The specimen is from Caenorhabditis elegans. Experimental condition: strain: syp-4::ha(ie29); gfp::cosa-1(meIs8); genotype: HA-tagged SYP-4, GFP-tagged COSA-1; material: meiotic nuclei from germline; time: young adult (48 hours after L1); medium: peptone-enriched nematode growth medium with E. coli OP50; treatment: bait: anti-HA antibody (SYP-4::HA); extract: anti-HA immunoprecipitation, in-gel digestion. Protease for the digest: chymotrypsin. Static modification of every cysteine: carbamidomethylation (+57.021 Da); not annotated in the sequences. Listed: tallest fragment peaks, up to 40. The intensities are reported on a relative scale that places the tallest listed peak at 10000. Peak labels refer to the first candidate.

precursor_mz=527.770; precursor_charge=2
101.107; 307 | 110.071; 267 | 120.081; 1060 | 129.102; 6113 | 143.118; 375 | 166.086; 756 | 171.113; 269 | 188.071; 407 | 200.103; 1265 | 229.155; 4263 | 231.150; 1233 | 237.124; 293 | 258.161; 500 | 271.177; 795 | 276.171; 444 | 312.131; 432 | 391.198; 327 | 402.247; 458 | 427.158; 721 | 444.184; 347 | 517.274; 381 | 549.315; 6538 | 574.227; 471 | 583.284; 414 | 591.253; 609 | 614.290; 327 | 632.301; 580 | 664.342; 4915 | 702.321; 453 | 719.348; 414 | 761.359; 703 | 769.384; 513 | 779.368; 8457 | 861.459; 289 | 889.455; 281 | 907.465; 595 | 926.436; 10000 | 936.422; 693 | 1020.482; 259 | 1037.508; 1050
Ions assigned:
166.09 y1
237.12 y2
549.32 y5
664.34 y6
779.37 y7
926.44 y8
276.17 b2
391.20 b3
719.35 b6
889.46 b8
761.36 y7-H2O
258.16 b2-H2O
702.32 b6-NH3
101.11 a1
861.46 a8
143.12 int. VA-CO
171.11 int. VA
444.18 int. DDGR
120.08 imm. F
Best candidate: KFDDGRVAF, probability 99%
PTMs: none
Formula: C48H71N13O14
Calculated mass: 1053.5243 Da
Bonds covered: 7 of 8
Protein match: Protein disulfide-isomerase 2 (pdi-2, Q17770)
Position in protein: 204-212
Species: Caenorhabditis elegans
Neutral mass: 1053.525 Da
Cleavage: one end was not made by the enzyme
Order taken from the database: G5-R6